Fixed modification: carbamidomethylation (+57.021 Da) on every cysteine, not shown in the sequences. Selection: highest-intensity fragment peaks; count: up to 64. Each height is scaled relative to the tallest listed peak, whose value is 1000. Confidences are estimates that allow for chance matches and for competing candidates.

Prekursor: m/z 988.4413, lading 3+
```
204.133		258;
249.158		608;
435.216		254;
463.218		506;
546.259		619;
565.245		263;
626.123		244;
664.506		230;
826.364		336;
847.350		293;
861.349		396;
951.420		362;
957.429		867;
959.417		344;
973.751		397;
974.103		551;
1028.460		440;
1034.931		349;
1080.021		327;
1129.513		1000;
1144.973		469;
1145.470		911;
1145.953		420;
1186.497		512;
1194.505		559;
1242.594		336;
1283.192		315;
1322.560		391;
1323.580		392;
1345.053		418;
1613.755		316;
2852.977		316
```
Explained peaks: y6 = 546.26; y10 = 957.43; y11 = 1028.46; y12 = 1129.51; y13 = 1242.59; y16 = 1613.76; y21++ = 1034.93; y23++ = 1144.97; y24++ = 1194.51; b4 = 463.22; b16++ = 861.35; b18-H2O++ = 959.42; b26-NH3++ = 1322.56; a2 = 249.16; y23++ M+1 = 1145.47
Peptide matches:
- IYGEIVGYGSTGDAYHITAPAQDGEGGAR with a calcium ion in place of two protons (+37.947 Da); the site is not settled (40%)
- something else (60%)
Observed mass: 2962.302 Da

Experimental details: Sample: Bacillus atrophaeus ATCC 9372. The sample: strain: ATCC 9372; material: spores; extract: SDS-PAGE single band, trypsin digest. The digest was prepared with trypsin. Measurements were performed with Q Exactive HF as the instrument.